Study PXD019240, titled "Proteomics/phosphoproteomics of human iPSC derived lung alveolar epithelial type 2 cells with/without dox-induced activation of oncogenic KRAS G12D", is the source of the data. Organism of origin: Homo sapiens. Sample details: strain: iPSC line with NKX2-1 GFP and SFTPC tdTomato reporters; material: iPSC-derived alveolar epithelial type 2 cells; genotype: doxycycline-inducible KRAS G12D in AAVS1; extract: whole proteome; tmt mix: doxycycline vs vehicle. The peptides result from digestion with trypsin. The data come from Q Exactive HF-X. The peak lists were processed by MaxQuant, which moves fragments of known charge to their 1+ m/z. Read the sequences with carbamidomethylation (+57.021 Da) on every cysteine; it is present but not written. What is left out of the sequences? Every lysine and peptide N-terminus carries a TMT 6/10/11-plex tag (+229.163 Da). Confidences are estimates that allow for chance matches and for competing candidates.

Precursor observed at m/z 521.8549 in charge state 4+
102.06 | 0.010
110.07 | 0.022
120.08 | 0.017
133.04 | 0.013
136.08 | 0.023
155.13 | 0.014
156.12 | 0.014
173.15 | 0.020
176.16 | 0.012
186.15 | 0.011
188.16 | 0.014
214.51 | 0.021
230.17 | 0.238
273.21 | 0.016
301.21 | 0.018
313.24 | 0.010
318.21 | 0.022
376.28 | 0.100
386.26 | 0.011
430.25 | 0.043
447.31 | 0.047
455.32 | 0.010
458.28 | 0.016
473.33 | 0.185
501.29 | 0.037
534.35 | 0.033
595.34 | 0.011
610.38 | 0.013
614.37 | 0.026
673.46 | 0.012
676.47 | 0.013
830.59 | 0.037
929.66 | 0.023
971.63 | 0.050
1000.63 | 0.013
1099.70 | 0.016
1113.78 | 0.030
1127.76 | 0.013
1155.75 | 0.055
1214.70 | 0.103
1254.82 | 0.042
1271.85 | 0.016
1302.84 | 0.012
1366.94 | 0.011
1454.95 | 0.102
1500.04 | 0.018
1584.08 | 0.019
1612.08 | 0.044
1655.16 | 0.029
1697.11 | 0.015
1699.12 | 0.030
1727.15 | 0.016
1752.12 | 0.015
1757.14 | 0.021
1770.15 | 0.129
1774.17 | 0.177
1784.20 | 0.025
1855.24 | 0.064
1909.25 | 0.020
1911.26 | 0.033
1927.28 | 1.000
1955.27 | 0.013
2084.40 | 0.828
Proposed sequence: AEAIKALVKPK
Certainty: confident, 99%
Formula: C86[13C]16H178N18[15N]4O22
Precursor mass error: +0.0 ppm
Share of listed intensity explained: 46%
Cleavages seen: 9 of 10
Protein match: Large ribosomal subunit protein eL29 (RPL29, P47914)
Residues: 69-79
Precursor neutral mass: 2083.390 Da
Stretches of unproven order: A6-L7
Fragment annotation: 102.06: imm(E) | 230.17: cleaved tag | 273.21: a1 | 301.21: b1 | 376.28: y1 | 430.25: b2 | 455.32: y2-H2O | 473.33: y2 | 501.29: b3 | 614.37: b4 | 830.59: y3 | 929.66: y4 | 971.63: b5 | 1113.78: y6 | 1127.76: a7 | 1155.75: b7 | 1254.82: b8 | 1584.08: a9 | 1612.08: b9 | 1655.16: y9 | 1784.20: y10 | 2084.40: prec